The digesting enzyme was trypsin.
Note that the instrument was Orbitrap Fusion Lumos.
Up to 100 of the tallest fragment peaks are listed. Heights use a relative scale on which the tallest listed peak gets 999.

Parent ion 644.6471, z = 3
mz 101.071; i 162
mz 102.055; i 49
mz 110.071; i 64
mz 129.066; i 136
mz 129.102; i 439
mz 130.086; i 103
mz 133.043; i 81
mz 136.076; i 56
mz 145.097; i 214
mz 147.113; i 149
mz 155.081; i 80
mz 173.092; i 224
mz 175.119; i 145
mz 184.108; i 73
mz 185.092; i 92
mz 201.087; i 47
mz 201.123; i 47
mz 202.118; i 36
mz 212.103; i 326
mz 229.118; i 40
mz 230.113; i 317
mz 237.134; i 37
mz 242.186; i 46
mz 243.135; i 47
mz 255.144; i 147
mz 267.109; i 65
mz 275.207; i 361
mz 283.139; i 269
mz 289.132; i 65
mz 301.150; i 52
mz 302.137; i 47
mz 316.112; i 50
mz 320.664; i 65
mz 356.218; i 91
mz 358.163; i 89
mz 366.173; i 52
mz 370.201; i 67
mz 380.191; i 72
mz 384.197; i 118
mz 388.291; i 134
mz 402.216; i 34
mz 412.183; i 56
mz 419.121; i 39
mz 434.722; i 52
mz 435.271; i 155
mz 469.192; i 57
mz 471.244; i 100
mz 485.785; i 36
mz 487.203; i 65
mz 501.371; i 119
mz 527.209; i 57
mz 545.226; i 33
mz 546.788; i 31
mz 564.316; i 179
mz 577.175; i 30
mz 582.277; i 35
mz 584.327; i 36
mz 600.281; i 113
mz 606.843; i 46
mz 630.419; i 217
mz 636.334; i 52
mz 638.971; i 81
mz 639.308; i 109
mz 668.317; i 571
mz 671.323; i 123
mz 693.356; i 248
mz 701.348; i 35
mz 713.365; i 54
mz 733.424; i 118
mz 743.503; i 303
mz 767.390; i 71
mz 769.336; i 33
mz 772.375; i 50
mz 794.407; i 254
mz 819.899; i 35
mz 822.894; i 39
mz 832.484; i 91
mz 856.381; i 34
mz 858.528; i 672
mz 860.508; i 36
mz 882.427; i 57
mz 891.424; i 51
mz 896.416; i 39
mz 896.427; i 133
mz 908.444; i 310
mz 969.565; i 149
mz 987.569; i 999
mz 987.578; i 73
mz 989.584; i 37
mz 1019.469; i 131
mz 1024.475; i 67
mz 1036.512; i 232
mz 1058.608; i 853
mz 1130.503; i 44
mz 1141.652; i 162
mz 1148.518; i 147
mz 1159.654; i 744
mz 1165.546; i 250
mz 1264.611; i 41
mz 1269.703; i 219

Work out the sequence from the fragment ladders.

Precursor m/z 644.6471, charge 3+, neutral mass 1930.919 Da.

For the y series, read from the C-terminus and start from water plus a proton (19.018):
y1 175.119: +156.101 = R
y3 435.271: +260.152 = a gap that fits F + L/I (order open)
y4 564.316: +129.045 = E
y5 693.356: +129.040 = E
y6 794.407: +101.051 = T
y7 908.444: +114.037 = N
y8 1036.512: +128.068 = Q
y9 1165.546: +129.034 = E
y10 1264.611: +99.065 = V
Remainder from the last y ion to MH+: 667.32 = a gap of unknown composition

Reading from the N-terminal end, the b series starts at a proton (1.007):
b2 289.132: +288.125 = a gap that fits C(+57.02) + K (order open)
b3 402.216: +113.084 = L/I
b5 668.317: +266.101 = a gap that fits E + H (order open)
b6 767.390: +99.073 = V
b7 896.427: +129.037 = E
b8 1024.475: +128.048 = Q

Partial sequence: (288.125 Da)L(266.101 Da)VEQNTEE(260.152 Da)R. L = Leu or Ile.

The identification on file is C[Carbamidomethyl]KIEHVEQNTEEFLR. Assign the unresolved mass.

C[Carbamidomethyl]K weighs 288.126, for the gap of 288.125.
EH weighs 266.102, for the gap of 266.101.
FL weighs 260.152, for the gap of 260.152.
Its calculated mass is 1930.921 Da, and the precursor gives 1930.919.

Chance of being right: 98%
Ions assigned:
175.119  y1+ +R
435.271  y3+ +FL
564.316  y4+ +E
693.356  y5+ +E
794.407  y6+ +T
908.444  y7+ +N
1036.512  y8+ +Q
1165.546  y9+ +E
1264.611  y10+ +V
701.348  y11++ +H
289.132  b2+ +C[Carbamidomethyl]K
402.216  b3+ +I
668.317  b5+ +EH
767.390  b6+ +V
384.197  b6++
896.427  b7+ +E
1024.475  b8+ +Q
891.424  y7-NH3+
1019.469  y8-NH3+
1148.518  y9-NH3+
133.043  a1+
638.971  prec-NH3+++
380.191  int(IEH)
101.071  imm(Q)
102.055  imm(E)
110.071  imm(H)
639.308  prec-NH3+++ 13C